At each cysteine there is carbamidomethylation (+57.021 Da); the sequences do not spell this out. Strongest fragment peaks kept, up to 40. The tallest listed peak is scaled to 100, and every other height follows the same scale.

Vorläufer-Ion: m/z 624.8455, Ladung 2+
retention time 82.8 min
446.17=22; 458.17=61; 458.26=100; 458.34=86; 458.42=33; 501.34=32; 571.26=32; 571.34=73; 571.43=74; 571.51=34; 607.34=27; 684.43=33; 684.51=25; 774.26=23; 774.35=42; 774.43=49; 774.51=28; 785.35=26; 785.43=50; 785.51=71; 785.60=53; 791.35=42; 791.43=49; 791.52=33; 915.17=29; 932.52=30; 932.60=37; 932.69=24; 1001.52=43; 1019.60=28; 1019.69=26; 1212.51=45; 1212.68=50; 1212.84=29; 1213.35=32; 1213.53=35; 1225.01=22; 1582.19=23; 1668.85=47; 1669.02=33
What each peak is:
mz,ion
458.26,y4
571.43,y5
684.43,y6
785.51,y7
932.60,y8
1019.60,y9
791.43,b7
1001.52,b9
446.17,b4-H2O
774.35,b7-NH3
Best match: DNSFTILPLTK - confident, 99%
Theoretical neutral mass: 1247.6762 Da
Matched intensity: 30%
Backbone bonds with an ion: 7 of 10
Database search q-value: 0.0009
Protein match: ATP synthase gamma chain (TS59_0684, A0AAE2EJ26)
Protein positions: 185-195
Order taken from the database: D1-N2, P8-L9, T10-K11

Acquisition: Organisms in this study: Mycoplasmoides genitalium G37 and Mycoplasma mycoides subsp. capri str. GM12. Conditions of this sample: strain: JCVI-Syn3A; material: membrane-enriched cell fraction; genotype: synthetic minimal genome; medium: SP4 medium with 3 mg/mL maltose; time: stationary phase; extract: trypsin/Lys-C digest, C18 cleanup. The digestion used trypsin. Note that the instrument was LTQ Orbitrap Velos Pro. Fragment tolerance: 0.5 m/z.